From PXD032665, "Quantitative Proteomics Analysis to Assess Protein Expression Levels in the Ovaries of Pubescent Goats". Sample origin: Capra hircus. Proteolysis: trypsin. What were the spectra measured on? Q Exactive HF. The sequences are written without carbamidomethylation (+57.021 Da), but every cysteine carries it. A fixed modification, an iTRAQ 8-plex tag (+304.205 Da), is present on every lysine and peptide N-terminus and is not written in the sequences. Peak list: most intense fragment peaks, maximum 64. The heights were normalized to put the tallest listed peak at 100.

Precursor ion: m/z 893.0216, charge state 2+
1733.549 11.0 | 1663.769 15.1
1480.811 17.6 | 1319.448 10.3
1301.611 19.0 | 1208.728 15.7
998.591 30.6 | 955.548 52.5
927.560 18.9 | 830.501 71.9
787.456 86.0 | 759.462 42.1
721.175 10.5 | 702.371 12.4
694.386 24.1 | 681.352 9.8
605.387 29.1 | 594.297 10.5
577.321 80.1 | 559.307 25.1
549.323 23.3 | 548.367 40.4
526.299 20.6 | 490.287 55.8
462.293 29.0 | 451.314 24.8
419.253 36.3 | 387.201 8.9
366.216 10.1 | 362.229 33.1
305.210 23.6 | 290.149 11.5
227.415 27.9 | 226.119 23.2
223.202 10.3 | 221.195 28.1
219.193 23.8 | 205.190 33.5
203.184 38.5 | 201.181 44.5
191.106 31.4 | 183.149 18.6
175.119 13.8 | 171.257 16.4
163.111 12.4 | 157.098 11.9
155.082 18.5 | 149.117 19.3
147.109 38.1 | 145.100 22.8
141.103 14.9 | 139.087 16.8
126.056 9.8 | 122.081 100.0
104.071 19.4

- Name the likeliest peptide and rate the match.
  GGASPLPAPQGPK
Posterior probability: 99%

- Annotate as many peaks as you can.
  155.082 int(GP)
226.119 int(PQ)
305.210 intact tag
362.229 b1
419.253 b2
451.314 y1
462.293 a3
490.287 b3
548.367 y2
549.323 a4
559.307 b4-18
577.321 b4
605.387 y3
759.462 a6
787.456 b6
830.501 y5
955.548 b8
998.591 y7
1208.728 y9

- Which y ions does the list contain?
  y1, y2, y3, y5, y7 and y9.

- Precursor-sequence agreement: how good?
  theoretical_mz=893.0276; error=-6.7 ppm.